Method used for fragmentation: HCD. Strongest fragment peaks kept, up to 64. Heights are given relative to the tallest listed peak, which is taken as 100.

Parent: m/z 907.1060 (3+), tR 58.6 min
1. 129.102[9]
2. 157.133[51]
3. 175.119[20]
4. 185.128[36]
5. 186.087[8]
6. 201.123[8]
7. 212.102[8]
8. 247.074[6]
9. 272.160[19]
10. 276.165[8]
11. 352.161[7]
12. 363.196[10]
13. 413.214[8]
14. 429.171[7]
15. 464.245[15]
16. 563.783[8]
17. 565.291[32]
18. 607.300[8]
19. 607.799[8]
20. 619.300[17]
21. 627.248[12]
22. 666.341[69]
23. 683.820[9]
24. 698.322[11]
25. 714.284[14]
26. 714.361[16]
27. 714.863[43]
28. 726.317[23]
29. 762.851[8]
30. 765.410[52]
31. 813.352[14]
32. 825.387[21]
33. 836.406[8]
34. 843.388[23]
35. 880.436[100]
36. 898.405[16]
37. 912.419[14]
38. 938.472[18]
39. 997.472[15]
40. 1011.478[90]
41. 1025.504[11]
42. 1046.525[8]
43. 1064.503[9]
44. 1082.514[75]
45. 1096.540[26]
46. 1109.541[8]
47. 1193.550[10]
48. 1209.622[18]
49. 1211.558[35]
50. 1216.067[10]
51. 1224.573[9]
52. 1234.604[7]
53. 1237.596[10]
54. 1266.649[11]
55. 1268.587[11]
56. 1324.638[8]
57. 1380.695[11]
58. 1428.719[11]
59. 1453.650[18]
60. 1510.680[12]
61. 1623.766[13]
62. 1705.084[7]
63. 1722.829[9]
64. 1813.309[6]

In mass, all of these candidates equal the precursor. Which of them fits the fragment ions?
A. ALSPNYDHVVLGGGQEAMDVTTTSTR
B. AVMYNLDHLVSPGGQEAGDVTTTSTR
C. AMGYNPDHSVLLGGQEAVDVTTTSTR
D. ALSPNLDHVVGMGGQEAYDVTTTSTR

Option A. Per candidate, the matched b and y ions number 25 for A, 9 for B, 9 for C and 13 for D.

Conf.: 99%
Fragment matches: [(157.133, "a2"), (175.119, "y1"), (185.128, "b2"), (186.087, "int GQ"), (201.123, "int LS"), (212.102, "int PN"), (247.074, "int MD"), (272.160, "b3"), (276.165, "y2"), (352.161, "int DHV"), (363.196, "y3"), (464.245, "y4"), (565.291, "y5"), (627.248, "int PNYDH"), (666.341, "y6"), (726.317, "int PNYDHV"), (765.410, "y7"), (880.436, "y8"), (898.405, "b8"), (997.472, "b9"), (1011.478, "y9"), (1064.503, "y10-H2O"), (1082.514, "y10"), (1096.540, "b10"), (1193.550, "y11-H2O"), (1209.622, "b11"), (1211.558, "y11"), (1216.067, "y23-NH3^2"), (1224.573, "y23^2"), (1266.649, "b12"), (1324.638, "y25^2"), (1380.695, "b14"), (1453.650, "y14"), (1510.680, "y15"), (1623.766, "y16"), (1722.829, "y17")]